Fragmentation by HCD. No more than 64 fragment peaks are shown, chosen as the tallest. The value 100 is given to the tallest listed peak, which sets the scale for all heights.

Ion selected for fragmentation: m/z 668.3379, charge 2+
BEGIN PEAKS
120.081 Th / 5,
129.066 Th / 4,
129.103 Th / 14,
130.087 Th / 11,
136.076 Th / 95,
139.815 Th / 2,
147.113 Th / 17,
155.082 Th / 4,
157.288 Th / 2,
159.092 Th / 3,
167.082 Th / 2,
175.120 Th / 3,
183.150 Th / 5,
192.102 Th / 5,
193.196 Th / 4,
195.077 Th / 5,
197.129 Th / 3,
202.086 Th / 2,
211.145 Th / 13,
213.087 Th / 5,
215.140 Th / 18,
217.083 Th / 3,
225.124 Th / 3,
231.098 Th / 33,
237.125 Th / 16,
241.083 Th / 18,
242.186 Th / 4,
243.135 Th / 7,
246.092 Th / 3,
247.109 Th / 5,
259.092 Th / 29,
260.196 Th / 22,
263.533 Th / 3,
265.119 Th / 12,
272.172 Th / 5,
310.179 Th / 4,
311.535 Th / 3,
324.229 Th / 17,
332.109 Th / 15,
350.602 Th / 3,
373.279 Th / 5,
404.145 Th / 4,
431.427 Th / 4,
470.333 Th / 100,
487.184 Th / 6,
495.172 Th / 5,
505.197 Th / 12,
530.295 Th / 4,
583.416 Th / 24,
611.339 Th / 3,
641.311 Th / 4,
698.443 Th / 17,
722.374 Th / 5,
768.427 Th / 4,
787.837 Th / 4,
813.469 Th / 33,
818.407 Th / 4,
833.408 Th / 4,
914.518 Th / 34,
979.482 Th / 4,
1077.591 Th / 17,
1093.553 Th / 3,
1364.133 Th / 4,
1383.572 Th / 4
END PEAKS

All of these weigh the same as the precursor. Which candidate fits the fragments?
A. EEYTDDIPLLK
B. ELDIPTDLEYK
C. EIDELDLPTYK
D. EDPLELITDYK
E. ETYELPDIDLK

The answer is EEYTDDIPLLK, option A. The matched b and y ions number 9 for A, 4 for B, 4 for C, 2 for D and 4 for E.

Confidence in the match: 99%
Peak labels: y1 147.113; y2 260.196; y3 373.279; y4 470.333; y5 583.416; y6 698.443; y7 813.469; y8 914.518; b2 259.092; y1-H2O 129.103; y1-NH3 130.087; y2-H2O 242.186; b2-H2O 241.083; b3-H2O 404.145; b4-H2O 505.197; a2 231.098; IP-CO internal 183.150; IP internal 211.145; TD internal 217.083; YT-CO internal 237.125; YT-H2O internal 247.109; YT internal 265.119; IPL internal 324.229; TDD internal 332.109; YTDD internal 495.172; immonium Y 136.076